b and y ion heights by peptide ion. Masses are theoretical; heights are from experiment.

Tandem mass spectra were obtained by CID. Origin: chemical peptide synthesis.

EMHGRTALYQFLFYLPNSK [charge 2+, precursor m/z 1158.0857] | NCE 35
348.188	2	y3+
398.149	2	b3+
445.241	93	y4+
455.171	1	b4+
530.256	2	b9++
558.325	30	y5+
594.285	11	b10++
611.272	3	b5+
667.819	10	b11++
710.369	6	y11++
712.320	2	b6+
721.388	24	y6+
724.361	21	b12++
783.357	9	b7+
797.895	38	b13++
802.430	1	y13++
868.456	41	y7+
879.427	46	b14++
896.441	21	b8+
931.004	3	y15++
935.969	28	b15++
959.515	16	y16++
981.540	15	y8+
984.495	6	b16++
1041.517	7	b17++
1059.504	21	b9+
1085.033	7	b18++
1128.609	24	y9+
1187.563	17	b10+
1256.667	11	y10+
1334.631	17	b11+
1419.731	19	y11+
1447.715	30	b12+
1532.815	5	y12+
1594.783	38	b13+
1603.852	2	y13+
1704.900	4	y14+
1757.847	32	b14+
1861.001	1	y15+
1870.931	100	b15+
1918.022	2	y16+
1967.984	1	b16+

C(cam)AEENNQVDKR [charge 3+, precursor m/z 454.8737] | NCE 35
152.111	12	y2++
175.119	7	y1+
232.075	10	b2+
259.158	3	y4++
303.214	23	y2+
323.188	6	y5++
361.118	8	b3+
380.209	8	y6++
418.241	14	y3+
437.230	50	y7++
490.160	3	b4+
501.752	30	y8++
517.309	12	y4+
566.273	100	y9++
594.751	3	b10++
601.792	32	y10++
604.203	4	b5+
645.368	4	y5+
718.246	1	b6+
759.411	1	y6+
846.305	1	b7+
873.454	1	y7+
945.373	1	b8+
1060.400	6	b9+

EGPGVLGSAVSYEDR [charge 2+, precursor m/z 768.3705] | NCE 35
284.124	1	b3+
290.146	3	y2+
341.146	1	b4+
419.188	5	y3+
420.198	1	y7++
440.214	9	b5+
492.225	1	y9++
548.767	1	y10++
553.298	12	b6+
582.252	11	y4+
598.301	1	y11++
610.320	2	b7+
626.812	1	y12++
669.284	47	y5+
675.338	44	y13++
697.352	3	b8+
703.849	3	y14++
768.352	1	y6+
768.389	1	b9+
839.389	18	y7+
867.457	10	b10+
926.421	19	y8+
954.489	3	b11+
983.443	100	y9+
1096.527	91	y10+
1117.552	1	b12+
1195.595	3	y11+
1246.595	2	b13+
1252.617	1	y12+
1349.670	1	y13+
1361.622	2	b14+

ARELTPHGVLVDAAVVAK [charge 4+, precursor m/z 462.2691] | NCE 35
147.113	4	y1+
159.113	2	y3++
179.098	1	b3++
208.647	9	y4++
218.150	5	y2+
228.146	2	b2+
244.166	11	y5++
269.149	1	b7+++
279.684	13	y6++
286.164	3	b5++
288.156	1	b8+++
317.218	52	y3+
321.179	1	b9+++
337.198	27	y7++
357.188	4	b3+
386.732	6	y8++
391.896	15	b11+++
393.568	1	y12+++
403.219	2	b7++
416.287	57	y4+
430.238	25	b12+++
431.730	5	b8++
443.274	22	y9++
453.917	64	b13+++
470.272	1	b4+
477.597	37	b14+++
481.264	6	b9++
487.324	31	y5+
492.808	2	y10++
497.296	4	y15+++
510.619	39	b15+++
521.319	4	y11++
537.806	100	b10++
540.310	6	y16+++
558.361	19	y6+
567.321	11	b17+++
571.320	4	b5+
587.341	64	b11++
592.344	6	y17+++
638.375	1	y13++
644.854	79	b12++
668.373	1	b6+
673.388	28	y7+
680.373	57	b13++
715.891	38	b14++
745.440	1	y15++
765.425	4	b15++
772.456	1	y8+
805.432	1	b7+
862.453	1	b8+
961.521	1	b9+
984.609	1	y10+